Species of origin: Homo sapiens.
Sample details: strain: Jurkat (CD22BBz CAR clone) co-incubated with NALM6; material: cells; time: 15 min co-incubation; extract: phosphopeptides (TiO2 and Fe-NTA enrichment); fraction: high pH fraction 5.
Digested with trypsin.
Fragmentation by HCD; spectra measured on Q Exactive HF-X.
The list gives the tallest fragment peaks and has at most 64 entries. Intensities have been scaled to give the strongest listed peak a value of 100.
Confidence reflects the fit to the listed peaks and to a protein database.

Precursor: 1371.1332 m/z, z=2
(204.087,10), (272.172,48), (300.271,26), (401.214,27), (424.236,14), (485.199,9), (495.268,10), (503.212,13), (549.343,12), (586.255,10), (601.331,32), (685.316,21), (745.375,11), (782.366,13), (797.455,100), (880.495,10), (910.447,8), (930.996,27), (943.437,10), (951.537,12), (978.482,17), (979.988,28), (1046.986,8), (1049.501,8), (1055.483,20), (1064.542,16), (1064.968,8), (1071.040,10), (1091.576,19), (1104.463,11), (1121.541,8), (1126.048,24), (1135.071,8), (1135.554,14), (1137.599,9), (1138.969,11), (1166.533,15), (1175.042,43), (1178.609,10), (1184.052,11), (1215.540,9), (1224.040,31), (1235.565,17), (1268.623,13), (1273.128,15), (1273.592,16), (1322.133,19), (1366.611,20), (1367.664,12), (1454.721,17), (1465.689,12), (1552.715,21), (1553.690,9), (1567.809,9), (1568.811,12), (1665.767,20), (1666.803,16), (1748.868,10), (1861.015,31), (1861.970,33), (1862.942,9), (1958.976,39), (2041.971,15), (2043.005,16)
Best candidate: TNSAEVT[Phospho]PPVLSVMGEAT[Phospho]PVSIEPR
P(correct): 85%
Competing matches: T[Phospho]NSAEVTPPVLSVMGEAT[Phospho]PVSIEPR, 5%; TNS[Phospho]AEVTPPVLSVMGEAT[Phospho]PVSIEPR, 5%
Intensity explained: 58%
Precursor neutral mass: 2740.252 Da
Order not shown by the fragments: T1-E5, V6-T7, P8-V10, G15-E16, P19-V20, S21-I22, P24-R25
Peak identities for the first candidate:
ion	m/z
y2	272.17
y3	401.21
b5-18	485.20
b5	503.21
y5	601.33
b7-98	685.32
b8-98	782.37
y7	797.46
y8-98	880.50
y18-98^2	931.00
y9-98	951.54
y8	978.48
y18^2	979.99
y9	1049.50
y20-98^2	1071.04
b11-98	1091.58
y21-98^2	1135.55
y11-98	1137.60
b12-98	1178.61
y11	1235.57
y12-98	1268.62
prec-98^2	1322.13
y12	1366.61
y14-98	1454.72
y13	1465.69
y14	1552.72
y15-98	1567.81
y15-98 isotope	1568.81
y15	1665.77
y18-98	1861.02
y18	1958.98